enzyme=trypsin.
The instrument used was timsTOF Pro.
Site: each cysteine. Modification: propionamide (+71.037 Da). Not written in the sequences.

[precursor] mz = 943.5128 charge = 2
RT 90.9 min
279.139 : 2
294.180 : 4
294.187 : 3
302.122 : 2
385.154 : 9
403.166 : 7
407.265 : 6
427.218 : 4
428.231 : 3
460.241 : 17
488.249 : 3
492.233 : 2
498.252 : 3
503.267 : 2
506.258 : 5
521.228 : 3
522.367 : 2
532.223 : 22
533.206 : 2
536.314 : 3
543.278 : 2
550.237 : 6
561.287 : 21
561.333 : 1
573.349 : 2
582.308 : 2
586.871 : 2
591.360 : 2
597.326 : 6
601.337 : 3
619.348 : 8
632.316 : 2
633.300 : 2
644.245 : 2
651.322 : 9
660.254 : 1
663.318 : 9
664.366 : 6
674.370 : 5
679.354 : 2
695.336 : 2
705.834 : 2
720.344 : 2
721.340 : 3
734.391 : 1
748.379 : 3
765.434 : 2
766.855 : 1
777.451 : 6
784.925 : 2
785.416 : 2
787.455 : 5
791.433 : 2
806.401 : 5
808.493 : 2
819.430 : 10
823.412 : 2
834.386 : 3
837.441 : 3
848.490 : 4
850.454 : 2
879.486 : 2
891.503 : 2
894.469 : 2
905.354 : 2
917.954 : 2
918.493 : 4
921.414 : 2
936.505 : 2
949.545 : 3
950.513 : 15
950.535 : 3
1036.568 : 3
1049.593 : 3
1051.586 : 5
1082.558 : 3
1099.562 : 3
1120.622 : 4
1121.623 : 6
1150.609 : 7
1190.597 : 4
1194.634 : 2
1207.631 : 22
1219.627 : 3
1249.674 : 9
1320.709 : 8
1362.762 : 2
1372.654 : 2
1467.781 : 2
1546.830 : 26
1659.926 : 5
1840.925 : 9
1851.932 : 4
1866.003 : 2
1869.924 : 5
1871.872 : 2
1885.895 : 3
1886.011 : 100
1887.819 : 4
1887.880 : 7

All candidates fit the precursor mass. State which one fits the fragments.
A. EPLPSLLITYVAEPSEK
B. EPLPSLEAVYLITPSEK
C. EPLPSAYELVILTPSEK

Best fit: B
Matched b and y ions stand at 5 for A, 14 for B and 8 for C.

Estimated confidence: 0.99
Fragment annotation: {"y4": 460.241, "y5 +T": 561.287, "y6 +I": 674.370, "y7 +L": 787.455, "y8 +Y": 950.513, "y9 +V": 1049.593, "y10 +A": 1120.622, "y11 +E": 1249.674, "y12 +L": 1362.762, "y14 +PS": 1546.830, "y15 +L": 1659.926, "b8": 837.441, "b9 +V": 936.505, "b10 +Y": 1099.562, "y5-H2O": 543.278, "b5-H2O": 506.258, "b6-H2O": 619.348, "b7-H2O": 748.379, "b8-H2O": 819.430, "b9-H2O": 918.493, "b11-H2O": 1194.634, "precursor": 1886.011, "internal PSLE": 427.218, "internal PSLEA": 498.252, "internal PSLEAV": 597.326, "y10 isotope": 1121.623}